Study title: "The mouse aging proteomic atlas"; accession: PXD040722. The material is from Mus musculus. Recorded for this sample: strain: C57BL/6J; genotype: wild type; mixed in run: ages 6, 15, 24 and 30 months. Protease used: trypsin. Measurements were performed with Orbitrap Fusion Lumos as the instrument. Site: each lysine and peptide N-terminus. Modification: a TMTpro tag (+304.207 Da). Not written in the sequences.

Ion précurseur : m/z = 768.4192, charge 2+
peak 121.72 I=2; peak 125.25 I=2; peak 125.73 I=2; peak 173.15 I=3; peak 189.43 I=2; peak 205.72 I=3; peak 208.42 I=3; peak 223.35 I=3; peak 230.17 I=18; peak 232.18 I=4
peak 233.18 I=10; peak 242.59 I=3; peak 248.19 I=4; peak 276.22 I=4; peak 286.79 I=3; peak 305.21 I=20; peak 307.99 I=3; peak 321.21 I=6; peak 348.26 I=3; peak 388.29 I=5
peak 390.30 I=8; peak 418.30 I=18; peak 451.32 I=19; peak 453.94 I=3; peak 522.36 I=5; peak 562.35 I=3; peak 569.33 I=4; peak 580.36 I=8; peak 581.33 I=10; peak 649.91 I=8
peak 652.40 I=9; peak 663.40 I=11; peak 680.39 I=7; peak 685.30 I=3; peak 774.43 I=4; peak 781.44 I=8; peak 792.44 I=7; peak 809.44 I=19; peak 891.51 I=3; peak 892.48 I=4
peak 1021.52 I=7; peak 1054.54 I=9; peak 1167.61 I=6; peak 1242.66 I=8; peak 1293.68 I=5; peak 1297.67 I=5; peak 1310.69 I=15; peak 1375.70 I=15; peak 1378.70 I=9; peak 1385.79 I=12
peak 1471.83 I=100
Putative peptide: LM(diox)VEM(ox)EK
Certainty: 90%
Alternative assignments: none in contention
Modifications: dioxidation on M2 and oxidation on M5
Monoisotopic mass: 1534.8232 Da
Mass error: +0.4 ppm
Matched intensity: 37%
Bond coverage: 6 of 6
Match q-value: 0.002
Source protein: Creatine kinase M-type (Ckm, P07310)
Residues: 359-365
Protein's organism: Mus musculus
Fragment assignments: cleaved tag (305.21); a(1) (390.30); b(1) (418.30); y(1) (451.32); y(2)-H2O (562.35); y(2) (580.36); b(2) (581.33); a(3) (652.40); y(3)-CH4SO (663.40); b(3) (680.39); a(4) (781.44); y(4)-CH4SO (792.44); b(4) (809.44); y(5)-CH4SO (891.51); b(5)-CH4SO (892.48); b(6)-CH4SO (1021.52); y(6)-CH4SO (1054.54)